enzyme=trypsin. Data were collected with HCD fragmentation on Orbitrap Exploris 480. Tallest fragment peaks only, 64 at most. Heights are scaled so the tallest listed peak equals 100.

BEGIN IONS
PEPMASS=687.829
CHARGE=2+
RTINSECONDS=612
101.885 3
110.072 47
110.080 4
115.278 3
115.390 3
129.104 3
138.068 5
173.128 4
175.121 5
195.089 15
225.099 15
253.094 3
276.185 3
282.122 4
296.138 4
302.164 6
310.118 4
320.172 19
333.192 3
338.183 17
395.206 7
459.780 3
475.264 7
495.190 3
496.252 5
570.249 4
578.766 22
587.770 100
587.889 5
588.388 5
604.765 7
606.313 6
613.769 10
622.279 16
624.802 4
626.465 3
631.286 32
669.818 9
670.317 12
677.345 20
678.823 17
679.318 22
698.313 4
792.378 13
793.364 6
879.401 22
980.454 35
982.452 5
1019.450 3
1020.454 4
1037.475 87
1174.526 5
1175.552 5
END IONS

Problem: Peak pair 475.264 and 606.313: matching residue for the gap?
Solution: Delta = 131.049; match: methionine (M) (residue mass 131.040).

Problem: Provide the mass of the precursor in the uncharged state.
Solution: Evaluating 2 × (m/z − 1.00728) gives 1373.643 Da.

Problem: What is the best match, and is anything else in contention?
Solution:
- ISHGTSDAMAASAR (99%)

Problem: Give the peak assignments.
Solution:
H immonium	110.072
a(2)	173.128
y(1)	175.121
internal HG	195.089
internal SH	225.099
internal SHG	282.122
internal HGT	296.138
b(3)-H2O	320.172
y(3)	333.192
b(3)	338.183
b(4)	395.206
y(5)	475.264
b(5)	496.252
y(12)-H2O++	578.766
y(12)++	587.770
y(6)	606.313
y(13)-H2O++	622.279
y(13)++	631.286
a(7)	670.317
y(7)	677.345
p-H2O++	678.823
p-NH3++	679.318
b(7)	698.313
y(8)	792.378
y(9)	879.401
y(10)	980.454
y(11)-H2O	1019.450
y(11)-NH3	1020.454
y(11)	1037.475
y(12)	1174.526